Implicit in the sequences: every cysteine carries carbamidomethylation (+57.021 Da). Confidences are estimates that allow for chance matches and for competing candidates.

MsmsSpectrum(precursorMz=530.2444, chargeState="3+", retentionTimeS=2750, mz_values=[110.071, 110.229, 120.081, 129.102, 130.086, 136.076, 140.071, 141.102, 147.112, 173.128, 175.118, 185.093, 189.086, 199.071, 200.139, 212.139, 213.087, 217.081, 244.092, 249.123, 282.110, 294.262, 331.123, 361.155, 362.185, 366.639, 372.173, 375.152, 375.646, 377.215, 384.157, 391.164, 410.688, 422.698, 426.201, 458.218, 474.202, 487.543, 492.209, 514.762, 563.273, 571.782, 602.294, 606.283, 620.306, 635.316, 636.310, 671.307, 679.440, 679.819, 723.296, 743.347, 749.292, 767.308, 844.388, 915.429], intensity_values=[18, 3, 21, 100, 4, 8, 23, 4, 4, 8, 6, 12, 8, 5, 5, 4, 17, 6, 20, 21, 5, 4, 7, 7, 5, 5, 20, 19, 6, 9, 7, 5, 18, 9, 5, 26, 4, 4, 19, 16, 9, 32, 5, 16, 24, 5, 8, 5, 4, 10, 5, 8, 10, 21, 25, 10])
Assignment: ETSENLATHNDTTR
How sure: very high, 99%
Modified residues: none
Calculated monoisotopic mass: 1587.7125 Da
Precursor mass error: -0.7 ppm
Explained intensity: 36%
Bond coverage: 10 of 13
Organism: Nematostella vectensis
Precursor neutral mass: 1587.711 Da
What each peak is:
imm H 110.07
y1 175.12
b2-H2O 213.09
int(SEN) 331.12
y6²⁺ 372.17
y3 377.22
y7²⁺ 422.70
y8²⁺ 458.22
y9²⁺ 514.76
y10-NH3²⁺ 563.27
y10²⁺ 571.78
y5 606.28
y11²⁺ 636.31
y12-NH3²⁺ 671.31
y12²⁺ 679.82
y6 743.35
y7 844.39
y8 915.43

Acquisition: The biological source of the sample is Nematostella vectensis. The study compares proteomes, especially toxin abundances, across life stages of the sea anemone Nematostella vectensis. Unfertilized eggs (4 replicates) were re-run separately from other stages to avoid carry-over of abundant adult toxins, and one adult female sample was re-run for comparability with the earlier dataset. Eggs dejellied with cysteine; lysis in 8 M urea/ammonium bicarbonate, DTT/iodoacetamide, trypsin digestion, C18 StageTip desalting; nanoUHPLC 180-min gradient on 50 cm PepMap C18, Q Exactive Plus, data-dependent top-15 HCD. Digested with trypsin. Precursors were fragmented using HCD.